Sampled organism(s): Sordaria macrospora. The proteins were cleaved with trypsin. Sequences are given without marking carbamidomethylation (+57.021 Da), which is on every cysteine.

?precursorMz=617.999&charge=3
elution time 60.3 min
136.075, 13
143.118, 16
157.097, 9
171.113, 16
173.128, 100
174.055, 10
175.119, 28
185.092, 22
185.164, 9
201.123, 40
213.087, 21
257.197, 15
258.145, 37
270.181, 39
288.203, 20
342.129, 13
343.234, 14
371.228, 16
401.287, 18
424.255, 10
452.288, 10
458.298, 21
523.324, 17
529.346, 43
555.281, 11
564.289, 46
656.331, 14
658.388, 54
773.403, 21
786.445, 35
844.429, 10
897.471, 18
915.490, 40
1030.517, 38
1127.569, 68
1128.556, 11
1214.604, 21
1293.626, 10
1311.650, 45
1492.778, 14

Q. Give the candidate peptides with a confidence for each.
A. TVGIVAPSPDEQEQLLR - 99%

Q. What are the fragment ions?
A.
ion	m/z
internal GI-CO	143.118
internal VG	157.097
internal GI	171.113
a2	173.128
y1	175.119
internal PS	185.092
b2	201.123
internal PD	213.087
b3	258.145
internal VGI	270.181
y2	288.203
internal PDE	342.129
a4	343.234
b4	371.228
y3	401.287
b5-H2O	452.288
b6-H2O	523.324
y4	529.346
y9-H2O²⁺	555.281
y9²⁺	564.289
y11²⁺	656.331
y5	658.388
y6	786.445
y7-H2O	897.471
y7	915.490
y8	1030.517
y9	1127.569
y10	1214.604
y11	1311.650

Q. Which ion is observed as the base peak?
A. m/z 173.128 = a2; the first 2 residues (TV), charge 1+, minus CO.

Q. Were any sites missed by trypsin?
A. Count: 0.

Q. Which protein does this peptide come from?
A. Polyketide synthase protein (SMACR_07685, A0A8S8ZY07), residues 308 to 324.